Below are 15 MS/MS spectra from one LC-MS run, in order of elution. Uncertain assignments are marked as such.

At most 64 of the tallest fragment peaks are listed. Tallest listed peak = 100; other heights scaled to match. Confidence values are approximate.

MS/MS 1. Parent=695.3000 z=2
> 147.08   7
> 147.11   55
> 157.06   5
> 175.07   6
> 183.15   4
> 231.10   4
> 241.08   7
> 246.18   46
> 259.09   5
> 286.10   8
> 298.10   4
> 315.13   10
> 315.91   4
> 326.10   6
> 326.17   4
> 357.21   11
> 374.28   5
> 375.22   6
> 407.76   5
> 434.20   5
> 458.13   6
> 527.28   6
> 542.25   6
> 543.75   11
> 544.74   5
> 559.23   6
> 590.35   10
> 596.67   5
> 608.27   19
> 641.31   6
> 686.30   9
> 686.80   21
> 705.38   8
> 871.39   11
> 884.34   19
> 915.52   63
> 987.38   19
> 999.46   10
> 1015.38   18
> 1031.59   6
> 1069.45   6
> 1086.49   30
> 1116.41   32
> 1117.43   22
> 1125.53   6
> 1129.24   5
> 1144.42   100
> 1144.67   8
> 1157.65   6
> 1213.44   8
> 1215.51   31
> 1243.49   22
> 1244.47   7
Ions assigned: none made
Interpretation: unknown
Precursor neutral mass: 1388.585 Da

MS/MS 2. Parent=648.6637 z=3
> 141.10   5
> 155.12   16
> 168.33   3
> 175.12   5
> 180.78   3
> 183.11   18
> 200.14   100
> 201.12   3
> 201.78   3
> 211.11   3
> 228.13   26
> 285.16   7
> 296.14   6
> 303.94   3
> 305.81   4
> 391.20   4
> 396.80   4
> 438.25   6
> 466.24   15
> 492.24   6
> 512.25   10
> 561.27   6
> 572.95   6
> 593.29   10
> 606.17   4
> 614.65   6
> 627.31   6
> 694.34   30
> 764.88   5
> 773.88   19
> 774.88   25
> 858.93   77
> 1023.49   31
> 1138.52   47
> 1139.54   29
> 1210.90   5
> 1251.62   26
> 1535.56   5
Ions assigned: 175.12: y1, 391.20: y3, 492.24: y4, 593.29: y5, 694.34: y6, 1023.49: y9, 512.25: y9^2, 1138.52: y10, 1251.62: y11, 773.88: y14^2, 858.93: y16^2, 572.95: y16^3, 228.13: b2, 285.16: b3, 561.27: y10-17^2, 764.88: y14-18^2, 211.11: b2-17, 200.14: a2, 183.11: internal IS-18, 201.12: internal IS, 296.14: internal SAH
Interpretation: NIGISAHIDSGK[+57.0215]TTTSER
Confidence: moderate, 70%
Other candidates: anything else (very weak, 30%)
Precursor neutral mass: 1942.969 Da

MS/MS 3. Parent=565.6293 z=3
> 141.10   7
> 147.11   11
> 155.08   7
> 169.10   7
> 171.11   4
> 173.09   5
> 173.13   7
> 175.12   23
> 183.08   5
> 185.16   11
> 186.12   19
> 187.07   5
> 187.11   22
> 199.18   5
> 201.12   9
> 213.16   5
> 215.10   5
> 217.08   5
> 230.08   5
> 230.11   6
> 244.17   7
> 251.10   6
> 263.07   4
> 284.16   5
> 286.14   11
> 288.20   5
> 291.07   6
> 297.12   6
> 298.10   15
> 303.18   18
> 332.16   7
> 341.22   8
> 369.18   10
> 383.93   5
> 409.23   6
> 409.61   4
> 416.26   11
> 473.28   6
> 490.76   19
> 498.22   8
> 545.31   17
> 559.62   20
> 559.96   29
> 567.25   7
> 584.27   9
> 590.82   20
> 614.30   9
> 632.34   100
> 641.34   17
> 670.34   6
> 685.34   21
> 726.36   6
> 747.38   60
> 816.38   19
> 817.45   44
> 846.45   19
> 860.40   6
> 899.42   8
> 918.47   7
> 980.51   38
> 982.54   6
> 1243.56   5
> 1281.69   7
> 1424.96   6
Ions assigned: 175.12: y1, 303.18: y3, 416.26: y4, 545.31: y5, 632.34: y6, 817.45: y7, 409.23: y7^2, 980.51: y8, 490.76: y8^2, 590.82: y10^2, 1281.69: y11, 641.34: y11^2, 183.08: b2-17, 297.12: b3-18, 298.10: b3-17, 498.22: b5-17, 584.27: b6-18, 860.40: b8-18, 559.62: precursor-18^3, 559.96: precursor-17^3, 171.11: internal LG, 173.13: internal VT-28, 187.07: internal AD, 187.11: internal DV-28, 201.12: internal VT, 215.10: internal DV, 217.08: internal SE, 286.14: internal ADV
Interpretation: QADVTSIYK[+57.0215]SELGAR
Confidence: moderate, 75%
Other candidates: anything else (very weak, 25%)
Precursor neutral mass: 1693.866 Da

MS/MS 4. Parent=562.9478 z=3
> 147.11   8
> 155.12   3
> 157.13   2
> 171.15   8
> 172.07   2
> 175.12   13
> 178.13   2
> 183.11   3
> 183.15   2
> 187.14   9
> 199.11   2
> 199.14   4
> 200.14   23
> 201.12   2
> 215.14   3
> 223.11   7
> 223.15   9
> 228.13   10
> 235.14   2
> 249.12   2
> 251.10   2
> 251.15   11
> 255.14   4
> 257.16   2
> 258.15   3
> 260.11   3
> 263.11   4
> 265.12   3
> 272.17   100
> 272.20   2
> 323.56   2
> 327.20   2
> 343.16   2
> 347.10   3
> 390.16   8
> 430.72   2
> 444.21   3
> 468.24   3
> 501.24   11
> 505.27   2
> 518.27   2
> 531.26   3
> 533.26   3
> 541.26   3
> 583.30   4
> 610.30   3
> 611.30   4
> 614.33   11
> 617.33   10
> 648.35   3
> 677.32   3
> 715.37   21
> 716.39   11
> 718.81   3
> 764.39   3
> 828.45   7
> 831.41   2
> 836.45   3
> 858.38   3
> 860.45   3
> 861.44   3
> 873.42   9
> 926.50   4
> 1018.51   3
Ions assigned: 175.12: y1, 272.17: y2, 501.24: y4, 614.33: y5, 715.37: y6, 828.45: y7, 228.13: b2, 327.20: b3, 858.38: b9, 255.14: y2-17, 200.14: a2, 187.14: internal LT-28, 215.14: internal LT, 260.11: internal VC[+57.0215], 343.16: internal IND, 347.10: internal C[+57.0215]GE, 444.21: internal TIND
Interpretation: NIVC[+57.0215]GEGGALTINDPR selected as M+1
Confidence: very strong, 99%
Share of listed intensity explained: 55%
Bonds covered: 8 of 15
Precursor neutral mass: 1685.822 Da (M+1 peak)

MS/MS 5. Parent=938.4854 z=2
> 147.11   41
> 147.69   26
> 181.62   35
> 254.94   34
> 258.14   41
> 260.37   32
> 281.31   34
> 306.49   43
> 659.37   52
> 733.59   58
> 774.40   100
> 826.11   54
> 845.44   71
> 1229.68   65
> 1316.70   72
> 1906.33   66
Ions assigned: 147.11: y1, 659.37: y6, 774.40: y7, 845.44: y8, 1229.68: y12, 1316.70: y13, 258.14: y2-17
Interpretation: STNTGVSTAVLAN[+0.9840]GDVLQK
Confidence: strong, 90%
Share of listed intensity explained: 54%
Bonds covered: 6 of 18
From protein: Apolipoprotein N-acyltransferase (lnt, P61032)
Protein's organism: Bdellovibrio bacteriovorus
Precursor neutral mass: 1874.956 Da

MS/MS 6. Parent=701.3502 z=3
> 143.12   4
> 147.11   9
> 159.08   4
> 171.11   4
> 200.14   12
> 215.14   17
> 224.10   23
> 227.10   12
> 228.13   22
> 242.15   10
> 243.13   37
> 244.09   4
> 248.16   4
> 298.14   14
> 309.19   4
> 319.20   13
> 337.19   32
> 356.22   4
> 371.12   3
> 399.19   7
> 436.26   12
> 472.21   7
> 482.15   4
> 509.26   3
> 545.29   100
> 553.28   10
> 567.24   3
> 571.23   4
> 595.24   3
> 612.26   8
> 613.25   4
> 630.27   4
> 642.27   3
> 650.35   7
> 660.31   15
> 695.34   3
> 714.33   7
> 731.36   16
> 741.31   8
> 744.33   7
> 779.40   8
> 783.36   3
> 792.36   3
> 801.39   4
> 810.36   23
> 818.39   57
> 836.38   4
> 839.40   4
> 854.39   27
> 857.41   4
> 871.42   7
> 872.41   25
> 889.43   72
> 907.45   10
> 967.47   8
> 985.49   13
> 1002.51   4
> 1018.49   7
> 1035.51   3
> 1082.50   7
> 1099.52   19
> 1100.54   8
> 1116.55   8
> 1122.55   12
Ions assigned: 147.11: y1, 248.16: y2, 319.20: y3, 545.29: y5, 660.31: y6, 731.36: y7, 818.39: y8, 889.43: y9, 1002.51: y10, 1116.55: y11, 243.13: b2, 356.22: b3, 714.33: b6, 1099.52: b10, 871.42: y9-18, 854.39: b8-18, 967.47: b9-18, 1082.50: b10-17, 215.14: a2, 695.34: precursor-17^3, 159.08: internal GT, 200.14: internal IN-28, 227.10: internal PE, 228.13: internal IN, 242.15: internal IQ, 244.09: internal QD, 298.14: internal PEA, 399.19: internal PEAT
Interpretation: IEIQDDGTINIASADPEATK selected as M+1
Confidence: very strong, 99%
Share of listed intensity explained: 64%
Bonds covered: 13 of 19
From protein: Polyribonucleotide nucleotidyltransferase (pnp, Q6MMS2)
Protein's organism: Bdellovibrio bacteriovorus
Precursor neutral mass: 2101.029 Da (M+1 peak)

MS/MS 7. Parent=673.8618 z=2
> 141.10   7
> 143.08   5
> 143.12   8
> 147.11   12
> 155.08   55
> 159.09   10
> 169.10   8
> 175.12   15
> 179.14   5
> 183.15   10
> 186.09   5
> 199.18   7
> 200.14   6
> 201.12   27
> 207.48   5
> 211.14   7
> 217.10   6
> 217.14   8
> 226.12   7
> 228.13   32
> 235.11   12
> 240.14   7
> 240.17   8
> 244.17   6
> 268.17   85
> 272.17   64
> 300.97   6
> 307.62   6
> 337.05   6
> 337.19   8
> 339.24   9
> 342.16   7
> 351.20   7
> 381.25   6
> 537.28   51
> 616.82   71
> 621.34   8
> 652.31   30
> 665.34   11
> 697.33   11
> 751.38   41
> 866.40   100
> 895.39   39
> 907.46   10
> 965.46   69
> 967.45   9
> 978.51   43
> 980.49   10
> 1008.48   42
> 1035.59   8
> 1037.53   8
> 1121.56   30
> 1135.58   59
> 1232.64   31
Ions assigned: 175.12: y1, 537.28: y4, 652.31: y5, 751.38: y6, 866.40: y7, 965.46: y8, 1135.58: y10, 1232.64: y11, 616.82: y11^2, 211.14: b2, 268.17: b3, 381.25: b4, 183.15: a2, 240.17: a3, 155.08: internal PG
Interpretation: IPGLVDVDTNFR selected as M+1
Confidence: very strong, 99%
Share of listed intensity explained: 55%
Bonds covered: 9 of 11
Precursor neutral mass: 1345.709 Da (M+1 peak)

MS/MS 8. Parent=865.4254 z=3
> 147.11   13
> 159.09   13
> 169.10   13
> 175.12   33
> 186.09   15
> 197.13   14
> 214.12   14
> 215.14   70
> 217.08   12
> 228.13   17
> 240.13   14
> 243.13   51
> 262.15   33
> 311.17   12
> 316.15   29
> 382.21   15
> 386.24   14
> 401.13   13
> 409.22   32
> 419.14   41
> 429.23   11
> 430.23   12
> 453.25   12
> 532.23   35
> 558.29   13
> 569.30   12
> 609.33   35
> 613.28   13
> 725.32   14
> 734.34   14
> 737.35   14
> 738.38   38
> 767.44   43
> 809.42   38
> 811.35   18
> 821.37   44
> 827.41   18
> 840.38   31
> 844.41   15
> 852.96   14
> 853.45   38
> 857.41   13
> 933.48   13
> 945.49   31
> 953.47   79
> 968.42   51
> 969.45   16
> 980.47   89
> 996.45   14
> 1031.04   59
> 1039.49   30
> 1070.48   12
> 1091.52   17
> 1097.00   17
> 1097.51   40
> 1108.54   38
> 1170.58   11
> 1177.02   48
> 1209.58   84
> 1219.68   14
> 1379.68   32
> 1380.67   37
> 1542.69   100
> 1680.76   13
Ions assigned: 175.12: y1, 262.15: y2, 409.22: y3, 609.33: y5, 738.38: y6, 809.42: y7, 980.47: y9, 1108.54: y10, 1209.58: y11, 1379.68: y13, 419.14: b4, 532.23: b5, 844.41: b8, 1091.52: y10-17, 401.13: b4-18, 613.28: b6-18, 429.23: internal TDLV, 1380.67: y13 isotope
Interpretation: SDTDLVNVNAGQGLTQGNAESIFSR selected as M+1
Confidence: very strong, 98%
Share of listed intensity explained: 35%
Bonds covered: 13 of 24
From protein: Cell wall surface anchor family protein (Bd2439, Q6MKF5)
Protein's organism: Bdellovibrio bacteriovorus
Precursor neutral mass: 2593.254 Da (M+1 peak)

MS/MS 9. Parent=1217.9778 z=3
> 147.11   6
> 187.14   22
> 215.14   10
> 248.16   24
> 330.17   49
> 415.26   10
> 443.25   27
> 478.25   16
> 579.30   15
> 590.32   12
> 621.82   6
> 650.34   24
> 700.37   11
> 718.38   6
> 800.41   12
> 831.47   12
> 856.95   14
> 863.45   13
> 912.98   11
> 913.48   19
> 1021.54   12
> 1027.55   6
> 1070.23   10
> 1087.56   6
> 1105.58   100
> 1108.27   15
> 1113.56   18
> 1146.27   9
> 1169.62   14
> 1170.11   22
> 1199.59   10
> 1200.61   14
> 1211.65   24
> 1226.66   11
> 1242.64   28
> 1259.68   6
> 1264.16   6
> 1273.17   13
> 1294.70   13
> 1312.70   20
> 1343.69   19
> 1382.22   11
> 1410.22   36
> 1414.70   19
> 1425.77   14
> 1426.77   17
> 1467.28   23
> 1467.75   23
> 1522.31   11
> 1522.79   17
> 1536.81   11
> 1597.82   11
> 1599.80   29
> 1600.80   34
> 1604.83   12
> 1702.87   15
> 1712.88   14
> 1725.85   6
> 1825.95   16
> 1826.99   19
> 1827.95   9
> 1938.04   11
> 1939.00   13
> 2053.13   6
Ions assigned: 147.11: y1, 248.16: y2, 478.25: y4, 579.30: y5, 650.34: y6, 1105.58: y11, 1242.64: y12, 621.82: y12^2, 1343.69: y13, 1414.70: y14, 1599.80: y16, 800.41: y16^2, 1712.88: y17, 856.95: y17^2, 1825.95: y18, 913.48: y18^2, 2053.13: y20, 1169.62: y23^2, 1294.70: y25^2, 1410.22: y28^2, 215.14: b2, 330.17: b3, 443.25: b4, 590.32: b5, 718.38: b6, 831.47: b7, 1199.59: b11, 1312.70: b12, 1425.77: b13, 1597.82: b15, 1725.85: b16, 863.45: b16^2, 912.98: b17^2, 1938.04: b18, 1273.17: b24^2, 1087.56: y11-18, 1522.31: y30-17^2, 700.37: b6-18, 1264.16: b24-18^2, 187.14: a2, 415.26: a4, 1211.65: precursor-17^3, 1170.11: y23^2 isotope, 1426.77: b13 isotope, 1600.80: y16 isotope
Interpretation: TIDLFQLGSSHILGDQVILGQATHPTSAVATTETK selected as M+2
Confidence: very strong, 99%
Share of listed intensity explained: 76%
Bonds covered: 24 of 34
From protein: Cyclic nucleotide-binding domain-containing protein (B9G79_04845, A0A1Z3N652)
Protein's organism: Bdellovibrio bacteriovorus
Precursor neutral mass: 3650.912 Da (M+2 peak)

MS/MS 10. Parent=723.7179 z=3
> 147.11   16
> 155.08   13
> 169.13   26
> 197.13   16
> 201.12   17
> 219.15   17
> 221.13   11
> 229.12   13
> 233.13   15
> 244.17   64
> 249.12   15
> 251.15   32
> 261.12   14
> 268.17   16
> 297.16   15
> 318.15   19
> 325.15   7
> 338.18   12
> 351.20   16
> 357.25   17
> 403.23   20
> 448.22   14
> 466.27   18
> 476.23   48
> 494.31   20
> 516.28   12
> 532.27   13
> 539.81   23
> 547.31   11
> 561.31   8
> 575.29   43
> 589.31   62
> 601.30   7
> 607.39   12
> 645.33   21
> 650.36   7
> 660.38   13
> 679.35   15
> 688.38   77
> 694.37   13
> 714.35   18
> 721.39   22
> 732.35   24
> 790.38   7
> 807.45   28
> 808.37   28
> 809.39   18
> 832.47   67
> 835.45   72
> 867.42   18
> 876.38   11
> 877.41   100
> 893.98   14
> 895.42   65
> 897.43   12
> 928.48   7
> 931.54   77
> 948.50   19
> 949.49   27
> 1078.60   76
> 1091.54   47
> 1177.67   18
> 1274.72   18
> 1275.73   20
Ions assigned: 147.11: y1, 244.17: y2, 357.25: y3, 494.31: y4, 607.39: y5, 832.47: y8, 931.54: y9, 466.27: y9^2, 1078.60: y10, 539.81: y10^2, 1177.67: y11, 1274.72: y12, 261.12: b2, 318.15: b3, 532.27: b5, 679.35: b6, 895.42: b8, 1091.54: b10, 790.38: b7-18, 877.41: b8-18, 233.13: a2, 867.42: a8, 155.08: internal PG, 169.13: internal PV-28, 197.13: internal PV, 221.13: internal TF-28, 249.12: internal TF, 251.15: internal IH, 268.17: internal PGL, 325.15: internal VN[-17.0265]GA, 516.28: internal PGLTF, 645.33: internal PGLTFE, 1275.73: y12 isotope
Interpretation: YPGLTFESPVFVN[-17.0265]GAIHLPK
Confidence: moderate, 70%
Other candidates: anything else (very weak, 30%)
Precursor neutral mass: 2168.132 Da

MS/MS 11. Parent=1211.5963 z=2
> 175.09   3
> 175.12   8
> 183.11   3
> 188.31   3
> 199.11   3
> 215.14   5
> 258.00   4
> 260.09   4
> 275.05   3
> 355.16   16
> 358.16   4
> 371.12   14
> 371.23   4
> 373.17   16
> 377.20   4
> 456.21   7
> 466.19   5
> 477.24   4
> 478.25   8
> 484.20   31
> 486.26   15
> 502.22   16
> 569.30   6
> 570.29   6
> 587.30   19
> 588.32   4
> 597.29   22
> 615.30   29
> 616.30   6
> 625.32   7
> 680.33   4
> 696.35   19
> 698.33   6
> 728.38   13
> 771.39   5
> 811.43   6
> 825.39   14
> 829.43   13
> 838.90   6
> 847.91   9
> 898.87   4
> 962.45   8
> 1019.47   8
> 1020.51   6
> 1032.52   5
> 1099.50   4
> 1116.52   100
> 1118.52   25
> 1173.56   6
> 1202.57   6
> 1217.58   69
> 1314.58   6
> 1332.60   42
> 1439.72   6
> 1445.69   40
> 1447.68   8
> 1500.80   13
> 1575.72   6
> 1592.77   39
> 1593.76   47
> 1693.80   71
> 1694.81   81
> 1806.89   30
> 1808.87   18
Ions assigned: 175.12: y1, 377.20: y3, 478.25: y4, 625.32: y5, 696.35: y6, 825.39: y7, 962.45: y8, 1019.47: y9, 1116.52: y10, 1217.58: y11, 1332.60: y12, 1445.69: y13, 1592.77: y14, 1693.80: y15, 1806.89: y16, 1032.52: y19^2, 358.16: b3, 502.22: b5, 615.30: b6, 728.38: b7, 829.43: b8, 1099.50: y10-17, 1314.58: y12-18, 1575.72: y14-17, 838.90: y15-17^2, 484.20: b5-18, 597.29: b6-18, 811.43: b8-18, 215.14: a2, 587.30: a6, 1202.57: precursor-17^2, 260.09: internal DGS, 373.17: internal DGSL, 477.24: internal TFLD, 1593.76: y14 isotope, 1694.81: y15 isotope
Interpretation: IEDGSLITFLDTPGHEAFTAMR selected as M+1
Confidence: strong, 85%
Other candidates: LEDGSLITFLDTPGHEAFTAMR selected as M+1 (very weak, 15%)
Leucine and isoleucine cannot be told apart here.
Share of listed intensity explained: 79%
Bonds covered: 17 of 21
From protein: Translation initiation factor IF-2 (infB, Q6MMS6)
Protein's organism: Bdellovibrio bacteriovorus
Precursor neutral mass: 2421.178 Da (M+1 peak)

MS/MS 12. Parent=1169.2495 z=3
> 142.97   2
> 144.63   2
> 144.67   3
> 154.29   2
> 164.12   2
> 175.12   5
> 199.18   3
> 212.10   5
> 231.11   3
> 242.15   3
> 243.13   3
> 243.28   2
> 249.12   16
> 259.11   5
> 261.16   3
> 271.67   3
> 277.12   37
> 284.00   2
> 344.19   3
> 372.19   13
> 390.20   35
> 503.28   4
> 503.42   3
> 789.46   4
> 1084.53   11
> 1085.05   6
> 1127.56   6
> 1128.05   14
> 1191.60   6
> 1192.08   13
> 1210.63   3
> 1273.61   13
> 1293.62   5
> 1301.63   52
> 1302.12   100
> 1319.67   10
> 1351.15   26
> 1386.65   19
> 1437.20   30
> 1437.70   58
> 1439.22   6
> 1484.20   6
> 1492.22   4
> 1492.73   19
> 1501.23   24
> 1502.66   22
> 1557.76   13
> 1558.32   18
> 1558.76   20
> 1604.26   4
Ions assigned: 175.12: y1, 789.46: y7, 1319.67: y11, 1127.56: y19^2, 1191.60: y20^2, 1301.63: y22^2, 1351.15: y23^2, 1437.20: y25^2, 1501.23: y26^2, 1557.76: y27^2, 277.12: b2, 390.20: b3, 503.28: b4, 1386.65: b24^2, 1492.22: y26-18^2, 1492.73: y26-17^2, 259.11: b2-18, 372.19: b3-18, 1084.53: b19-17^2, 249.12: a2, 242.15: internal IQ, 243.13: internal LE, 261.16: internal FL, 1128.05: y19^2 isotope, 1302.12: y22^2 isotope, 1437.70: y25^2 isotope
Interpretation: EFLIQTAVGYQSGNYLERDEWSQGPYLALR selected as M+2
Confidence: strong, 90%
Share of listed intensity explained: 78%
Bonds covered: 12 of 29
From protein: Outer membrane protein beta-barrel domain-containing protein (Bd3146, Q6MIK9)
Protein's organism: Bdellovibrio bacteriovorus
Precursor neutral mass: 3504.727 Da (M+2 peak)

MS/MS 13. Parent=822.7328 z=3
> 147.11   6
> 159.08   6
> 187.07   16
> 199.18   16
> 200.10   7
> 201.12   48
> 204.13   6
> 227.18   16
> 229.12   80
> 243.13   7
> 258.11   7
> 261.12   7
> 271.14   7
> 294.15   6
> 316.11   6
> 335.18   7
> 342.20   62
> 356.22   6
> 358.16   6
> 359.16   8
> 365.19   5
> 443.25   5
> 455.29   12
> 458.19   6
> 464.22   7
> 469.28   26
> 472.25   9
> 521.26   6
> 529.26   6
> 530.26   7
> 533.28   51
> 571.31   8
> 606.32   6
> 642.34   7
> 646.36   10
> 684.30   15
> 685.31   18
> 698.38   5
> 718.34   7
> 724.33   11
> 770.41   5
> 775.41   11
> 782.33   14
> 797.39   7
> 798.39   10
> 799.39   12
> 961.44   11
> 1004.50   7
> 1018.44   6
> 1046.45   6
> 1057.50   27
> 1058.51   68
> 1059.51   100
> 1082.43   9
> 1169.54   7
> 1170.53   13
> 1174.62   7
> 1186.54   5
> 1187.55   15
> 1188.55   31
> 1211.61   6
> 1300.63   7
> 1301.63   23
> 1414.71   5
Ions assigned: 147.11: y1, 294.15: y2, 365.19: y3, 533.28: y5, 646.36: y6, 775.41: y7, 1004.50: y9, 1174.62: y11, 187.07: b2, 316.11: b3, 458.19: b5, 685.31: b7, 1046.45: b10, 469.28: y5-64, 159.08: a2
Interpretation: GEEAAQVTMEMIGLTQEIPAAM[+15.9949]K selected as M+2
Confidence: very strong, 99%
Share of listed intensity explained: 19%
Bonds covered: 13 of 22
From protein: 6,7-dimethyl-8-ribityllumazine synthase (ribH, P61720)
Protein's organism: Bdellovibrio bacteriovorus
Precursor neutral mass: 2465.177 Da (M+2 peak)

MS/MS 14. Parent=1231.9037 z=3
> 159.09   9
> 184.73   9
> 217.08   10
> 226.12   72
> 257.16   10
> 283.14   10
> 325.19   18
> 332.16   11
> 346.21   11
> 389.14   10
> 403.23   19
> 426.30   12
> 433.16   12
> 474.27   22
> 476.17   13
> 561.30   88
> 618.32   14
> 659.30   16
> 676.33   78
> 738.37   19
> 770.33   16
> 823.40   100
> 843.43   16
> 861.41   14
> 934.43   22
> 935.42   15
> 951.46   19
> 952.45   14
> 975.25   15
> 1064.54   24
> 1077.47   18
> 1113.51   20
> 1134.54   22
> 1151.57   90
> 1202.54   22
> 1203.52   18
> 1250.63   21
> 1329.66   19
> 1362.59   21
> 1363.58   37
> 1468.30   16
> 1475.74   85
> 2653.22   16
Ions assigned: 346.21: y3, 403.23: y4, 474.27: y5, 561.30: y6, 676.33: y7, 823.40: y8, 951.46: y9, 1064.54: y10, 1151.57: y11, 1250.63: y12, 1475.74: y14, 738.37: y14^2, 217.08: b2, 433.16: b4, 659.30: y7-17, 934.43: y9-17, 1134.54: y11-17, 770.33: b9-18, 226.12: internal PQ, 325.19: internal PQV
Interpretation: TDTDLGGGALDDAFVGYDQYGSPQVSLQFN[+0.9840]SAGAQK
Confidence: strong, 90%
Share of listed intensity explained: 68%
Bonds covered: 13 of 35
From protein: Protein translocase subunit SecD (secD, Q6MKZ2)
Protein's organism: Bdellovibrio bacteriovorus
Precursor neutral mass: 3692.689 Da

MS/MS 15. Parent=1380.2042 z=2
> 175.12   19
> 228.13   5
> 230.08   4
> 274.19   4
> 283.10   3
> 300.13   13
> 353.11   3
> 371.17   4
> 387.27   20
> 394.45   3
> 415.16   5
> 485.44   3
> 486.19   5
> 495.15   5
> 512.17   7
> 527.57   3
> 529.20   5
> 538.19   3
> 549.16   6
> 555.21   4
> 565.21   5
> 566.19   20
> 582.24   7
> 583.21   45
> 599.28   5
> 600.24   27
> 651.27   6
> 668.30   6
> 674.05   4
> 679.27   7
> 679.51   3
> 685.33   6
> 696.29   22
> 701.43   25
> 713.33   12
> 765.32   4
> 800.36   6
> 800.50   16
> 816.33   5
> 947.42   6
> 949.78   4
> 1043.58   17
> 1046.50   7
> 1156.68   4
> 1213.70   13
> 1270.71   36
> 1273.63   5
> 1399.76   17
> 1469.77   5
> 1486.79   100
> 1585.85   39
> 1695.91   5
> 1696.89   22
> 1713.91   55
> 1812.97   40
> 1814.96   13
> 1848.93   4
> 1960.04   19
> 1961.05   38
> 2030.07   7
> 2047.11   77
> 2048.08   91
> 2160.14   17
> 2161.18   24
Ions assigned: 175.12: y1, 274.19: y2, 387.27: y3, 701.43: y6, 800.50: y7, 1043.58: y9, 1156.68: y10, 1213.70: y11, 1270.71: y12, 1399.76: y13, 1486.79: y14, 1585.85: y15, 1713.91: y16, 1812.97: y17, 1960.04: y18, 2047.11: y19, 2160.14: y20, 300.13: b3, 415.16: b4, 529.20: b5, 600.24: b6, 713.33: b7, 800.36: b8, 947.42: b9, 1046.50: b10, 1273.63: b12, 1469.77: y14-17, 1695.91: y16-18, 1696.89: y16-17, 2030.07: y19-17, 283.10: b3-17, 512.17: b5-17, 583.21: b6-17, 696.29: b7-17, 685.33: a7, 228.13: internal VQ, 230.08: internal N[+0.9840]N, 1961.05: y18 isotope
Interpretation: NNAN[+0.9840]NAISFVQVSEGGLNEVSNILVR
Confidence: weak, 55%
Other candidates: NN[+0.9840]ANNAISFVQVSEGGLNEVSNILVR (very weak, 35%); N[+0.9840]NANNAISFVQVSEGGLNEVSNILVR (very weak, 5%)
Same sequence; the site is what is uncertain.
Precursor neutral mass: 2758.394 Da

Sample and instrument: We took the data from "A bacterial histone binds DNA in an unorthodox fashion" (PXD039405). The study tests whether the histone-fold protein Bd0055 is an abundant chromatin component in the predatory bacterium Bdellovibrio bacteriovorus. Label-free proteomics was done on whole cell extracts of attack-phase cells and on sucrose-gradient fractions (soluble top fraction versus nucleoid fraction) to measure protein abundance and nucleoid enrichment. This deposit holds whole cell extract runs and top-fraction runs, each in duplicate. Whole cell extracts or sucrose-gradient fractions digested with LysC/trypsin (iST PreOmics kit); nano-LC C18 with DMSO/formic acid gradients; data-dependent positive mode on Q Exactive (HCD) or LTQ Orbitrap Velos (CID); MaxQuant label-free quantification. Proteins were proteolysed with trypsin. Fragmentation: HCD.